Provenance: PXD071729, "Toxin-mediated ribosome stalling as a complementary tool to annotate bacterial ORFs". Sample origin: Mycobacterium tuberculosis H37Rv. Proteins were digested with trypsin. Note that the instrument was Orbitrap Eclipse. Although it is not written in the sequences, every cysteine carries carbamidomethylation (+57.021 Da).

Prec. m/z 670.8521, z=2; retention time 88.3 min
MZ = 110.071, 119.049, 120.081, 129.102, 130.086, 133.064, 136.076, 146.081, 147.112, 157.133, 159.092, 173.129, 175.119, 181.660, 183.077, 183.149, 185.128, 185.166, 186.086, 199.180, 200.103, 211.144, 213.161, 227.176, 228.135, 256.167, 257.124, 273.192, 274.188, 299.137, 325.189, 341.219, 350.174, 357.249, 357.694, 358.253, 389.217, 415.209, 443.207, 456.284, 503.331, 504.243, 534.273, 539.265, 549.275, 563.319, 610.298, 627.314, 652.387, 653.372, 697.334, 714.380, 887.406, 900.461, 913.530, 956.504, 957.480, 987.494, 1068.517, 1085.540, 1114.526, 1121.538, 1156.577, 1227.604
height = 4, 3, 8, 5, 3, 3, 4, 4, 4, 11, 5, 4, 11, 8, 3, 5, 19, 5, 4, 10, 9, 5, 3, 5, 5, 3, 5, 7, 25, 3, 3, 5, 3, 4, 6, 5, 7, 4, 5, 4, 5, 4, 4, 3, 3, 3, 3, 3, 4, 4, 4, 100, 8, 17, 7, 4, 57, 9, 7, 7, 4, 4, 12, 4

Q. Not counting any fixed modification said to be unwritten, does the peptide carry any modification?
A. No, nothing to report.

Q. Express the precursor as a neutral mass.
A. Result 1339.690 Da; calc: (m/z − 1.00728) × 2.

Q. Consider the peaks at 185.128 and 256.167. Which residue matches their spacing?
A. A residue mass of 71.037, that of alanine (A), matches the observed gap of 71.039.

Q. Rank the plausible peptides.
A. LAAQGWPLDDVR (near certain, 99%)

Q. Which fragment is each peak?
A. 714.380: y6, 957.480: y8, 274.188: y2, 185.128: b2, 900.461: y7, 1156.577: y10, 157.133: a2, 175.119: y1, 200.103: internal AQ, 389.217: y3, 1068.517: y9-NH3, 1085.540: y9, 357.694: y6²⁺, 159.092: imm W, 211.144: internal PL, 183.149: internal PL-CO, 443.207: internal AQGW, 257.124: internal AQG, 534.273: y9-H2O²⁺, 504.243: y4, 1227.604: y11, 186.086: internal QG, 256.167: b3, 610.298: b6-NH3

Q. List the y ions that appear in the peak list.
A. y1, y2, y3, y4, y6, y7, y8, y9, y10 and y11.